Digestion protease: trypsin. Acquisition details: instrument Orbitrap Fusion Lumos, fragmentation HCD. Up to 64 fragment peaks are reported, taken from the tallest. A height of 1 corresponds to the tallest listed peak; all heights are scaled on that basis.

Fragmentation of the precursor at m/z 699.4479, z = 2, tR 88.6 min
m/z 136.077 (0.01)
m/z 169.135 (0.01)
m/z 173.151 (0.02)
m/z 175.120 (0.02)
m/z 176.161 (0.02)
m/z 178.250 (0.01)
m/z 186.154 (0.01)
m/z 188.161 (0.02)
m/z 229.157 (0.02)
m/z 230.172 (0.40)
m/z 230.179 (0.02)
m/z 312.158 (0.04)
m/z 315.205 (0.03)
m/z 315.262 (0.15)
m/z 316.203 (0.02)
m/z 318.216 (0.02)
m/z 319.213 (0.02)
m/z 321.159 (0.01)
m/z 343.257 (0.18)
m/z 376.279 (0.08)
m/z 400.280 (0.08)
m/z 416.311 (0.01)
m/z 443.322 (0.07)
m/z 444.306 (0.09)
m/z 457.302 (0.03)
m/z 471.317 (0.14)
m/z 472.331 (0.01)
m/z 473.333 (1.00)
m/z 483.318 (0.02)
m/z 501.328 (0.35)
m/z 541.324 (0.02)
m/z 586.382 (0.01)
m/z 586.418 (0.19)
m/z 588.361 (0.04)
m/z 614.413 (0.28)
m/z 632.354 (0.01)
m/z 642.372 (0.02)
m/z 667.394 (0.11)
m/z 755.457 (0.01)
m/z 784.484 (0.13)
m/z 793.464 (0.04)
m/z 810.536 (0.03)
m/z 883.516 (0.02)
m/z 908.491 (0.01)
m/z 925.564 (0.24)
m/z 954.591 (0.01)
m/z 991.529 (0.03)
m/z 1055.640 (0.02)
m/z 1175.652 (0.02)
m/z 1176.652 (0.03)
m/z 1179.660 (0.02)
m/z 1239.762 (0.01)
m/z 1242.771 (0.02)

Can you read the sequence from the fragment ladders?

Precursor neutral mass is 1396.881 Da (m/z 699.4479, charge state 2+).

We read the y series from the C-terminus, starting from water plus a proton (19.018):
y1 376.279: +357.261 = K(+229.16)
y2 473.333: +97.054 = P
y3 588.361: +115.028 = D
y5 784.484: +196.123 = a gap that fits P + V (order open)
y7 954.591: +170.107 = a gap that fits A + V, or G + L/I (order open)
y8 1055.640: +101.049 = T
Last y -> MH+ (whole peptide): 342.25 = L/I with the terminal +229.16

The b series goes from the N-terminus, and its starting value is a proton (1.007):
b1 343.257: +342.250 = L/I with the terminal +229.16
b2 444.306: +101.049 = T
b3 501.328: +57.022 = G
b4 614.413: +113.085 = L/I
b6 810.536: +196.123 = a gap that fits P + V (order open)
b7 925.564: +115.028 = D
From the last b ion to the whole peptide (MH+ - H2O): 454.31 = a gap that fits K(+229.16) + P (order open)

Partial sequence: [TMT6plex]-LTGL<gap 196.123>DPK[TMT6plex]. I and L are not distinguished.

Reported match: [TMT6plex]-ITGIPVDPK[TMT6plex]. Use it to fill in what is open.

- PV: calculated 196.121, observed 196.123
Total: 1396.870 Da calculated, 1396.881 Da from the precursor.

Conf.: high
Annotated peaks:
230.17: intact tag
312.16: internal-PVD
315.26: a1+
343.26: b1+
376.28: y1+
416.31: a2+
444.31: b2+
473.33: y2+
483.32: b3-H2O+
501.33: b3+
586.42: a4+
588.36: y3+
614.41: b4+
784.48: y5+
810.54: b6+
925.56: b7+
954.59: y7+
1055.64: y8+